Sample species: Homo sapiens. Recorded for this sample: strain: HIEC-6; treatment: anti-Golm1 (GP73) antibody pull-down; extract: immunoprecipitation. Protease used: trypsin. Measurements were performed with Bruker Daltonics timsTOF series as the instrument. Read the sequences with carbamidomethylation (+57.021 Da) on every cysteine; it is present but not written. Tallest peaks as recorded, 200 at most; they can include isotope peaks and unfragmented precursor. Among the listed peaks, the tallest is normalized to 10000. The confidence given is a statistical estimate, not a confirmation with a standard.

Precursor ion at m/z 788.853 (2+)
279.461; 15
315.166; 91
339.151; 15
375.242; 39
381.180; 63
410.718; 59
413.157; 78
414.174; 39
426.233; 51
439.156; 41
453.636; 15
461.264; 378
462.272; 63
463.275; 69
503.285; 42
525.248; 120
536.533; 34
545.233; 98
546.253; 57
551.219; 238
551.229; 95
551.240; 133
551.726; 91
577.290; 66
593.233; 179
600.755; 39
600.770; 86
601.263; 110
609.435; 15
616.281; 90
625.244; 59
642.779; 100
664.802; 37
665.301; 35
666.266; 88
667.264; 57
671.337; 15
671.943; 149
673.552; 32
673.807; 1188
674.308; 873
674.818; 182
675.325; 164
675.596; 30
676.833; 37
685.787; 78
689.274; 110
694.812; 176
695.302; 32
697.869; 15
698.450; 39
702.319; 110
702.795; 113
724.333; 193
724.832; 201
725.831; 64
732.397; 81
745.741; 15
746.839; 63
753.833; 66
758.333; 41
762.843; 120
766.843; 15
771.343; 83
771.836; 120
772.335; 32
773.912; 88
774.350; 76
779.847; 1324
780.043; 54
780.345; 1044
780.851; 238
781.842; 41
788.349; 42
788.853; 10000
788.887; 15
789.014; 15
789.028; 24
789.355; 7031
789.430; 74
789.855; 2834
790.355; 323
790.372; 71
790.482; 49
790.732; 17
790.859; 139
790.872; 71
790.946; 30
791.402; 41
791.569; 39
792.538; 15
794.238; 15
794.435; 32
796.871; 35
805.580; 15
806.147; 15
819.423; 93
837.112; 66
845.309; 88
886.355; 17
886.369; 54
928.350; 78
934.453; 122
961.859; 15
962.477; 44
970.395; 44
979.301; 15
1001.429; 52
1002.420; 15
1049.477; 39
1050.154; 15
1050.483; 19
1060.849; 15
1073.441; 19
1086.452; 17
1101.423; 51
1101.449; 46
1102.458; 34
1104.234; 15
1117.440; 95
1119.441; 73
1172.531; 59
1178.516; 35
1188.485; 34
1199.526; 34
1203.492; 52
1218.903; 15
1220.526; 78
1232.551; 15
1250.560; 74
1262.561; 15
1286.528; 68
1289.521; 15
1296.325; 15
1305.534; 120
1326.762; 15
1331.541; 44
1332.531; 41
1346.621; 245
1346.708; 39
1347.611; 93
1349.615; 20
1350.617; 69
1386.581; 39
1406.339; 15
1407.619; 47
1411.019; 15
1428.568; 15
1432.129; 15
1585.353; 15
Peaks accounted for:
788.85	parent++
779.85	parent-H2O++
673.81	y12++
780.35	parent-H2O++ isotope
674.31	y12++ isotope
461.26	y4+
1346.62	y12+
780.85	parent-H2O++ 2nd isotope
724.83	y13++ isotope
724.33	y13++
593.23	b11-H2O++
934.45	y8+
525.25	y9++
819.42	y7+
315.17	int. SQV
616.28	y11-H2O++
666.27	b12++
845.31	b8+
732.40	y6+
381.18	b4-H2O+
462.27	y4+ isotope
625.24	b6-H2O+
1001.43	b9+
1203.49	b11+
1331.54	b12+
1049.48	y9+
664.80	y12-H2O++
665.30	y12-H2O++ isotope
1178.52	y10+
1050.48	y9+ isotope
1232.55	y11-NH3+
Best candidate: [Acetyl]-STPAEDDSRDSQVK
Probability: 85%
Elemental formula: C62H101N19O29
Matched intensity: 51%
Bonds covered: 11 of 13
Protein: LIM domain and actin-binding protein 1 (LIMA1, Q9UHB6)
Residues: 336-349
Measured neutral mass: 1575.691 Da